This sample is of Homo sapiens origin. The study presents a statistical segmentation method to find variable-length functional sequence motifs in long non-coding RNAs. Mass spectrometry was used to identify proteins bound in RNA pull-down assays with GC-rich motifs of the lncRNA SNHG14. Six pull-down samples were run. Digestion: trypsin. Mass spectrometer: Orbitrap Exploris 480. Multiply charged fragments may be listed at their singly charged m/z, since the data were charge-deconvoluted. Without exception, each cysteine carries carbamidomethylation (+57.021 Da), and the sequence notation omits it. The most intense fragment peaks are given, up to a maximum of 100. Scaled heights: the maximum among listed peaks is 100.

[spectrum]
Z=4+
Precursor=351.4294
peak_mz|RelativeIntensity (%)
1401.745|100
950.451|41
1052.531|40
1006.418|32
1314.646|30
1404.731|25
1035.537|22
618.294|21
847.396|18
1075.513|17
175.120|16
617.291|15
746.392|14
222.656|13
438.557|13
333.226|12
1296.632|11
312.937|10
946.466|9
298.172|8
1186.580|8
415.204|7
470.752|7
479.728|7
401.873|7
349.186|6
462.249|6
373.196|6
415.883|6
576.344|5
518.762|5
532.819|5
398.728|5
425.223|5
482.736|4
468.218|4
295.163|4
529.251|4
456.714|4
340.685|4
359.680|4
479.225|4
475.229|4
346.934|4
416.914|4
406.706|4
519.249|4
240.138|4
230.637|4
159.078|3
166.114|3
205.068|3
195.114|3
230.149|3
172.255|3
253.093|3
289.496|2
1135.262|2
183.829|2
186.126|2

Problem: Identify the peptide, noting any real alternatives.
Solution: AQKEVEEEERR (confidence 99%)

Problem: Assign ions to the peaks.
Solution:
y2++	166.114
y1	175.120
y3++	230.637
y4++	295.163
y5++	359.680
y9+++	401.873
y8-H2O++	529.251
y6	847.396
y7	946.466
y8	1075.513
y9-NH3	1186.580
y10-NH3	1314.646

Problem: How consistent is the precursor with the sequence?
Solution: That is an error of +2.6 ppm, since the calculated m/z is 351.4285.

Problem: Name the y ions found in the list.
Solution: y1, y2, y3, y4, y5, y6, y7, y8 and y9.